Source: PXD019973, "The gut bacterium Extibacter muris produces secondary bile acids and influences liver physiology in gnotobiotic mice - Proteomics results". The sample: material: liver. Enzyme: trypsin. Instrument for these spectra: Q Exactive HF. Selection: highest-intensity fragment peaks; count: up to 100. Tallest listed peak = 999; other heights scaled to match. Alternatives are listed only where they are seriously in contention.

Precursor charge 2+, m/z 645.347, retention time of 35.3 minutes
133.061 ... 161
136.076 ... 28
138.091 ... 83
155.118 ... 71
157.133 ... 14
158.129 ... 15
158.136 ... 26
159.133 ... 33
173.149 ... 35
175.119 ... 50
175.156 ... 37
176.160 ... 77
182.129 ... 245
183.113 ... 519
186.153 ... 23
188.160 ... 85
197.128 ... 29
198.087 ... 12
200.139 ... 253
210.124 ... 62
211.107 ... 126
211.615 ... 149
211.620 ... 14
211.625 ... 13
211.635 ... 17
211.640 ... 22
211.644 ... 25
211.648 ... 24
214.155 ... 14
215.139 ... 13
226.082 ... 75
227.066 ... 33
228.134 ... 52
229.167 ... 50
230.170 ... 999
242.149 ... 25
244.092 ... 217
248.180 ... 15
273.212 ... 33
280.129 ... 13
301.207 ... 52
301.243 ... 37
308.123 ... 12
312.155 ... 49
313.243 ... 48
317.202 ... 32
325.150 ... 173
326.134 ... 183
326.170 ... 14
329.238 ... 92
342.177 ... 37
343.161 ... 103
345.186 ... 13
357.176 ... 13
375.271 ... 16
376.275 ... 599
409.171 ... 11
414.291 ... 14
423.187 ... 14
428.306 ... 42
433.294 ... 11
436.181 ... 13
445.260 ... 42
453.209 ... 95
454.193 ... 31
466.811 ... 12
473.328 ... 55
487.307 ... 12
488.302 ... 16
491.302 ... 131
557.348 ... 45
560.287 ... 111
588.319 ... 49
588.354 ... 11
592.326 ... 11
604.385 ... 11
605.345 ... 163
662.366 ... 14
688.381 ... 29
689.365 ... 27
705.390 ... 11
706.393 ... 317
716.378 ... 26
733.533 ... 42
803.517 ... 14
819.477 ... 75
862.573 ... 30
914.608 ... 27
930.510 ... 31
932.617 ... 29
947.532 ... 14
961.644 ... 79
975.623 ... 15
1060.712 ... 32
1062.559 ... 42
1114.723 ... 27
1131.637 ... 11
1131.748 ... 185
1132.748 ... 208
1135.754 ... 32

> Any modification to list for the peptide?
Yes, the following: a TMT 6/10/11-plex tag on K9.

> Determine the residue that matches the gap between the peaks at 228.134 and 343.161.
Gap of 115.027 observed, consistent with residue mass 115.027 for aspartate (D).

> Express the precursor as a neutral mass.
Subtract 1.00728 from the m/z and multiply the result by 2: 1288.679 Da.

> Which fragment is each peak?
tag ion 230.170, y1+ 376.275, y4+ 706.393, a2+ 200.139, b3-NH3+ 326.134, b3-H2O+ 325.150, y3+ 605.345, y2+ 491.302, b2-NH3+ 211.107, b3+ 343.161, b4-H2O+ 453.209, y5+ 819.477, b2-H2O+ 210.124, b2+ 228.134, y3-NH3+ 588.319, y7+ 1062.559, y6-NH3+ 930.510, b4-NH3+ 454.193, y4-H2O+ 688.381, y4-NH3+ 689.365, y6+ 947.532, internal-DQL 357.176, y4-NH3++ 345.186

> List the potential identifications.
QVDQLTNDK(tmt) [99%]

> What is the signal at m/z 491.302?
The peak at m/z 491.302 belongs to y2+, i.e. the last 2 residues (DK), charge 1+.

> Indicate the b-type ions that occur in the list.
b2 and b3.